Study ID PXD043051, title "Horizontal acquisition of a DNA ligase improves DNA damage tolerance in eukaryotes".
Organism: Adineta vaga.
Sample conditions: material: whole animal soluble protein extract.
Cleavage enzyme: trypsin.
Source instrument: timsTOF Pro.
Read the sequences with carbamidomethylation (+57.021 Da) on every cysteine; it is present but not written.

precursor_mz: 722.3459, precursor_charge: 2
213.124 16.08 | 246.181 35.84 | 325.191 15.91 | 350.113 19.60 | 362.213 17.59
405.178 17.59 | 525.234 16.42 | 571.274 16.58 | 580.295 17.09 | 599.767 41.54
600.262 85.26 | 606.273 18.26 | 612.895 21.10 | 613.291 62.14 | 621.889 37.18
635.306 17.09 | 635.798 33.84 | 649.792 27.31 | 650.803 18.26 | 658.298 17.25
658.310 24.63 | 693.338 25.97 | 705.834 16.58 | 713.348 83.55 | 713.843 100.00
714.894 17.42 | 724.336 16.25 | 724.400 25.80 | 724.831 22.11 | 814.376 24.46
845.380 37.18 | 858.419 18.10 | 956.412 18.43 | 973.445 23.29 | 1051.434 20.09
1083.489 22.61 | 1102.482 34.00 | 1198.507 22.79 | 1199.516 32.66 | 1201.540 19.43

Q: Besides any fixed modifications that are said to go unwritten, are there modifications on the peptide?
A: No modification to report.

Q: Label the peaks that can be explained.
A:
| m/z | ion |
|---|---|
| 246.18 | y2 |
| 613.29 | y5 |
| 845.38 | y7 |
| 973.45 | y8 |
| 1102.48 | y9 |
| 1201.54 | y10 |
| 658.30 | y11++ |
| 1083.49 | b9 |
| 1198.51 | b10 |
| 599.77 | b10++ |
| 956.41 | y8-NH3 |
| 649.79 | y11-NH3++ |
| 325.19 | b3-NH3 |
| 814.38 | b7-NH3 |
| 713.35 | parent-H2O++ |
| 713.84 | parent-NH3++ |
| 1199.52 | b10 13C |

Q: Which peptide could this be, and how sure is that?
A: KNVEQMTHDDVK, 99%

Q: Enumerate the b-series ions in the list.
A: b9 and b10.